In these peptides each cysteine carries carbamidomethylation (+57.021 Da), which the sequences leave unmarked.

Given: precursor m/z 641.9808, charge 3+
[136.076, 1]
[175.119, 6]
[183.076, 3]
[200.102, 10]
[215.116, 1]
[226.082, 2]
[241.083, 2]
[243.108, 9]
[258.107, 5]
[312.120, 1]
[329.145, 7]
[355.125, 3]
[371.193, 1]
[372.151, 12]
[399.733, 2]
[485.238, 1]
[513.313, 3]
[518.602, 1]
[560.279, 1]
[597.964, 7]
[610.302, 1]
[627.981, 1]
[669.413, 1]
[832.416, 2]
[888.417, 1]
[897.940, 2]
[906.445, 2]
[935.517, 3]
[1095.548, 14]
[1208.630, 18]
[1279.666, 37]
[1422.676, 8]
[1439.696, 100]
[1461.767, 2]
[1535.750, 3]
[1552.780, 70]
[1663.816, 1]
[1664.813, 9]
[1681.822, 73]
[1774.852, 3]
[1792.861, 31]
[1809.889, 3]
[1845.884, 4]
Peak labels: 175.119 is y(1), 215.116 is a(2), 226.082 is b(2)-NH3, 243.108 is b(2), 258.107 is QE internal, 355.125 is b(3)-NH3, 371.193 is QEL internal, 372.151 is b(3), 399.733 is y(7)²⁺, 485.238 is b(4), 513.313 is y(5), 669.413 is y(6), 832.416 is y(14)-H2O²⁺, 935.517 is y(8), 1095.548 is y(9), 1208.630 is y(10), 1279.666 is y(11), 1422.676 is y(12)-NH3, 1439.696 is y(12), 1535.750 is y(13)-NH3, 1552.780 is y(13), 1663.816 is y(14)-H2O, 1681.822 is y(14), 1792.861 is y(15)-NH3, 1809.889 is y(15)
Match: [Carbamyl]-AQELCAICHERPAVAR, probability 0.70
Measured neutral mass: 1922.921 Da

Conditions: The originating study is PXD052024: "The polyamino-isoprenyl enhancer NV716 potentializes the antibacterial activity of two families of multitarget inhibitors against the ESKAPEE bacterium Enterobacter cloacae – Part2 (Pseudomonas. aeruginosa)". The biological material was derived from Pseudomonas aeruginosa BWHPSA046. Recorded for this sample: strain: PAO1; material: total cell lysate; extract: streptavidin enrichment of desthiobiotin-clicked proteins. For digestion, trypsin was used. Instrument of acquisition: Q Exactive Plus. Charge deconvolution was applied to those fragments whose charge was readable.